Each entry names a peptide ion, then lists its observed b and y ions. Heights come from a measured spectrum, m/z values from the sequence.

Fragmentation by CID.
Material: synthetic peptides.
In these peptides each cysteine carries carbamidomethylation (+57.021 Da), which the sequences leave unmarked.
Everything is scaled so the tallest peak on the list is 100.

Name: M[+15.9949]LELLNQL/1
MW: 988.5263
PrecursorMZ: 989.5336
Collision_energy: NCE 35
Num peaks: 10
374.203 6 y3
390.169 14 b3
487.287 10 y4
503.253 27 b4
600.372 24 y5
616.337 48 b5
729.414 12 y6
730.380 33 b6
842.498 4 y7
858.439 100 b7

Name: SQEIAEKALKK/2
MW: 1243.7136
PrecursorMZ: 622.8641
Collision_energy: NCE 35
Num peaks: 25
216.098 46 b2
275.208 11 y2
294.216 3 y5++
345.140 72 b3
388.292 9 y3
393.703 14 b7++
429.222 3 b8++
450.797 3 y8++
458.225 18 b4
459.329 32 y4
485.764 2 b9++
515.319 47 y9++
529.262 8 b5
549.811 8 b10++
579.348 11 y10++
587.424 53 y5
658.304 20 b6
716.466 30 y6
786.399 10 b7
787.504 100 y7
857.436 30 b8
900.588 66 y8
970.520 82 b9
1029.630 72 y9
1098.615 53 b10

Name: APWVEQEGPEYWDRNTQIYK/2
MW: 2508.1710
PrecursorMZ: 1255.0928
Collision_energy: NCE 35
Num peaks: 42
355.176 3 b3
423.260 8 y3
454.245 8 b4
551.319 3 y4
583.287 8 b5
652.366 6 y5
693.844 4 y10++
711.346 9 b6
758.365 3 y11++
766.409 5 y6
806.891 1 y12++
835.402 8 y13++
840.389 26 b7
872.392 1 b14++
897.410 14 b8
899.923 3 y14++
922.510 100 y7
929.413 4 b15++
963.953 4 y15++
979.937 3 b16++
1028.474 16 y16++
1037.537 20 y8
1043.966 18 b17++
1078.008 44 y17++
1100.508 25 b18++
1123.505 11 b10
1171.048 82 y18++
1182.040 13 b19++
1219.574 25 y19++
1223.617 28 y9
1286.569 7 b11
1386.680 32 y10
1472.648 6 b12
1515.723 4 y11
1587.675 43 b13
1612.775 31 y12
1669.797 73 y13
1743.776 5 b14
1798.839 17 y14
1857.819 9 b15
1926.898 9 y15
1958.867 6 b16

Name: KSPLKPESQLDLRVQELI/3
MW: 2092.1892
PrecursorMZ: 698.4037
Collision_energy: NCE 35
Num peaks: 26
216.134 1 b2
245.186 2 y2
374.229 1 y3
426.271 2 b4
498.280 2 b9++
554.366 9 b5
601.356 1 y5
612.335 13 b11++
668.877 2 b12++
746.928 4 b13++
757.457 5 y6
770.422 9 y13++
796.462 10 b14++
834.470 4 y14++
860.491 33 b15++
867.493 6 b8
870.541 15 y7
891.012 1 y15++
925.013 94 b16++
939.538 77 y16++
981.555 79 b17++
983.054 100 y17++
985.568 11 y8
1098.652 5 y9
1226.710 1 y10
1539.838 2 y13

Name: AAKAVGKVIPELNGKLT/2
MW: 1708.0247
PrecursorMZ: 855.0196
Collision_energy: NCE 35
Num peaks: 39
342.214 4 b4
361.245 1 y3
418.266 4 y4
436.248 1 y8++
441.282 8 b5
468.305 2 b10++
492.790 1 y9++
498.303 5 b6
532.309 3 y5
532.827 2 b11++
542.324 2 y10++
589.369 3 b12++
606.372 3 y11++
626.398 11 b7
634.882 3 y12++
645.393 6 y6
646.390 5 b13++
674.901 6 b14++
719.935 5 y14++
725.467 19 b8
738.948 34 b15++
774.436 3 y7
783.983 6 y15++
795.490 100 b16++
819.501 9 y16++
838.551 67 b9
871.488 39 y8
935.604 2 b10
984.572 13 y9
1064.646 7 b11
1083.641 8 y10
1177.730 12 b12
1211.736 3 y11
1268.757 12 y12
1291.773 5 b13
1348.795 4 b14
1367.826 4 y13
1438.863 4 y14
1476.890 1 b15

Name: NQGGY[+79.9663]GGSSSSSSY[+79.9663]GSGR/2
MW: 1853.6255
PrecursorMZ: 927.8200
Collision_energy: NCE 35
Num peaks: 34
319.172 6 y3
357.152 4 b4
376.194 20 y4
571.211 1 y11++
600.181 23 b5
619.224 22 y5
628.233 2 y13++
657.203 5 b6
706.256 27 y6
714.224 9 b7
749.748 12 y14++
778.259 14 y15++
793.288 47 y7
801.256 10 b8
806.769 100 y16++
870.799 17 y17++
880.320 52 y8
888.288 18 b9
967.352 47 y9
975.320 2 b10
1054.384 39 y10
1062.352 6 b11
1141.416 24 y11
1149.384 2 b12
1198.437 19 y12
1236.417 26 b13
1255.459 76 y13
1479.446 8 b14
1498.488 12 y14
1536.468 1 b15
1555.510 9 y15
1612.531 49 y16
1623.500 3 b16
1680.521 2 b17

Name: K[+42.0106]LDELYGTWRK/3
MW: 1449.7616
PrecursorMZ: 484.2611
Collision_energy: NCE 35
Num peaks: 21
245.150 2 y3++
284.197 11 b2
295.674 3 y4++
303.214 1 y2
324.185 8 y5++
399.224 5 b3
402.711 2 b6++
405.716 12 y6++
462.259 12 y7++
489.293 2 y3
526.780 13 y8++
528.266 9 b4
574.785 10 b9++
584.293 100 y9++
590.341 4 y4
641.350 56 b5
647.362 21 y5
652.835 2 b10++
804.414 1 b6
810.426 4 y6
861.435 1 b7

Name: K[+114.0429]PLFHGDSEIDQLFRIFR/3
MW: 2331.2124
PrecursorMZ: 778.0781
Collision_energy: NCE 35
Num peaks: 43
296.190 2 y4++
300.679 1 b4++
322.187 6 y2
340.198 12 b2
397.719 2 b6++
426.266 3 y6++
435.271 24 y3
453.282 21 b3
455.233 3 b7++
490.295 62 y7++
498.749 2 b8++
547.809 3 y8++
563.270 4 b9++
591.373 2 y4
600.350 26 b4
604.351 25 y9++
619.812 6 b10++
668.872 8 y10++
677.325 6 b11++
712.388 59 y11++
737.409 16 b5
738.441 12 y5
769.902 8 y12++
794.431 4 b6
797.897 41 b13++
851.525 4 y6
866.942 73 y14++
871.431 3 b14++
909.458 16 b7
940.476 76 y15++
949.481 5 b15++
979.584 26 y7
997.018 100 y16++
1006.023 3 b16++
1045.545 34 y17++
1079.558 18 b17++
1094.611 2 y8
1125.532 7 b9
1207.695 1 y9
1238.616 1 b10
1336.737 2 y10
1353.643 15 b11
1423.769 4 y11

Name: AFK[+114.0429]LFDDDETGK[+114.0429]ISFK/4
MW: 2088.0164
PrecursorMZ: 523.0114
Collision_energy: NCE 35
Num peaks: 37
191.110 9 y3++
219.113 8 b2
231.129 2 b3++
265.157 2 y6+++
287.671 5 b4++
294.181 2 y2
361.205 9 b5++
368.721 2 y5++
381.213 7 y3
397.232 3 y6++
418.719 6 b6++
447.756 5 y7++
456.881 9 y11+++
461.251 11 b3
476.232 2 b7++
494.297 12 y4
505.904 29 y12+++
512.277 4 y8++
532.583 2 b12+++
543.598 7 y13+++
569.791 7 y9++
570.277 5 b13+++
574.335 14 b4
598.267 2 b9++
599.288 2 b14+++
624.311 87 y14+++
627.304 14 y10++
648.791 1 b10++
673.334 5 y15+++
677.302 1 b11++
684.818 100 y11++
721.403 3 b5
758.352 23 y12++
793.457 3 y6
798.370 2 b12++
814.894 3 y13++
894.504 2 y7

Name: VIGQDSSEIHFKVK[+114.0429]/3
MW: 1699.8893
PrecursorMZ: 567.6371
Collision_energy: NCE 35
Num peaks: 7
213.160 4 b2
443.269 1 y6++
594.822 2 y9++
652.336 4 y10++
716.365 1 y11++
744.876 100 y12++
801.418 4 y13++

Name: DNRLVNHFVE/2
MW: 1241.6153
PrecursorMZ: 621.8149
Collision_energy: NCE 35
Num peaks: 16
247.129 5 y2
386.178 1 b3
394.197 2 y3
425.220 39 b7++
499.262 100 b4
507.280 3 y8++
531.256 7 y4
548.288 83 b9++
564.301 39 y9++
598.331 11 b5
645.299 5 y5
712.374 11 b6
744.367 1 y6
849.433 23 b7
857.452 2 y7
996.501 6 b8

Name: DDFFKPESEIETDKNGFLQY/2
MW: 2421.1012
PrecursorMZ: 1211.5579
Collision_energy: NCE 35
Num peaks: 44
378.130 15 b3
423.224 3 y3
525.198 15 b4
570.292 2 y4
627.314 4 y5
653.293 5 b5
664.330 1 y11++
669.298 1 b11++
719.822 1 b12++
741.357 4 y6
750.346 3 b6
777.336 3 b13++
836.889 3 y14++
841.383 6 b14++
869.452 46 y7
879.388 11 b7
885.415 6 y15++
898.405 5 b15++
926.915 2 b16++
949.463 27 y16++
966.420 5 b8
984.479 16 y8
1000.450 7 b17++
1022.997 6 y17++
1056.992 7 b18++
1085.526 28 y9
1095.463 17 b9
1096.531 91 y18++
1121.021 44 b19++
1154.044 61 y19++
1214.569 3 y10
1327.653 17 y11
1337.590 19 b11
1438.637 11 b12
1456.695 6 y12
1543.728 15 y13
1553.664 36 b13
1672.770 3 y14
1681.759 17 b14
1769.823 100 y15
1795.802 4 b15
1852.824 2 b16
1897.918 4 y16
1999.892 5 b17

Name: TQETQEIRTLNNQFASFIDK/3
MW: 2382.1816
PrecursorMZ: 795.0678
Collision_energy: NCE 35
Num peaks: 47
230.114 6 b2
261.650 3 y4++
262.140 2 y2
305.166 2 y5++
340.684 3 y6++
359.156 10 b3
375.224 6 y3
460.204 8 b4
478.248 2 y8++
493.749 7 b8++
522.292 7 y4
535.269 7 y9++
544.273 7 b9++
588.262 5 b5
592.291 19 y10++
600.815 6 b10++
609.324 11 y5
648.833 4 y11++
657.836 15 b11++
680.361 21 y6
699.357 6 y12++
714.857 7 b12++
717.305 6 b6
777.407 68 y13++
778.887 17 b13++
827.430 30 y7
830.389 13 b7
833.949 8 y14++
852.421 11 b14++
887.940 6 b15++
898.471 7 y15++
955.488 6 y8
962.500 14 y16++
986.490 9 b8
1004.990 6 b17++
1013.024 14 y17++
1061.532 8 b18++
1069.531 35 y9
1077.545 100 y18++
1087.538 4 b9
1119.045 7 b19++
1141.574 2 y19++
1183.574 24 y10
1200.622 9 b10
1296.658 2 y11
1314.665 5 b11
1397.706 3 y12

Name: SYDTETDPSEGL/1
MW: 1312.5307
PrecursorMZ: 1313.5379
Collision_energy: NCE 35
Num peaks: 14
467.177 2 b4
502.251 58 y5
596.220 5 b5
617.278 11 y6
697.268 6 b6
718.325 8 y7
812.294 29 b7
847.368 4 y8
909.347 3 b8
948.416 4 y9
996.379 15 b9
1063.443 8 y10
1125.422 100 b10
1182.443 48 b11